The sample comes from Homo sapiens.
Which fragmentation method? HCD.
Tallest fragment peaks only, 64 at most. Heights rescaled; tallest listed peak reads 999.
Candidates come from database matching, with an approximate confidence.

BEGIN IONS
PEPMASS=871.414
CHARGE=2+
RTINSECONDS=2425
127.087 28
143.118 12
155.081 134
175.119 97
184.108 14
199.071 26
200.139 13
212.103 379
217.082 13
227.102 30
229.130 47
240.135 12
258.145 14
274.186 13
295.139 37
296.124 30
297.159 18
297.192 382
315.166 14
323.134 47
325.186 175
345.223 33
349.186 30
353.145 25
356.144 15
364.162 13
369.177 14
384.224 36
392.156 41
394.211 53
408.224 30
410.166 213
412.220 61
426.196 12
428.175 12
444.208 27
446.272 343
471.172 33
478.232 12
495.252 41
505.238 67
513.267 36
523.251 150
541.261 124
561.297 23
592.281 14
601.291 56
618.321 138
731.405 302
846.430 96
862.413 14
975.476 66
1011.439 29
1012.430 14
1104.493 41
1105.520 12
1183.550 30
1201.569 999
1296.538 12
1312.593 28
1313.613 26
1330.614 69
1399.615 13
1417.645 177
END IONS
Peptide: PGGLSEPEEDIGDTAVR
Match probability: 99%
Modified residues: none | Chemical formula: C72H116N20O30 | Backbone bonds with an ion: 14 of 16 | Organism: Homo sapiens | Neutral mass: 1740.813 Da | Order not fixed by the main ion series: P1-G2, P7-E8
Identified fragments: 175.119: y1, 274.186: y2, 345.223: y3, 446.272: y4, 561.297: y5, 618.321: y6, 731.405: y7, 846.430: y8, 975.476: y9, 1201.569: y11, 601.291: y11++, 1330.614: y12, 1417.645: y13, 155.081: b2, 212.103: b3, 325.186: b4, 412.220: b5, 541.261: b6, 1183.550: y11-H2O, 592.281: y11-H2O++, 1312.593: y12-H2O, 394.211: b5-H2O, 523.251: b6-H2O, 127.087: a2, 184.108: a3, 297.192: a4, 384.224: a5, 513.267: a6, 862.413: prec-H2O++, 199.071: int. SE-H2O, 217.082: int. SE, 227.102: int. EP, 240.135: int. GLS-H2O, 258.145: int. GLS, 315.166: int. GGLS, 356.144: int. EPE, 471.172: int. PEED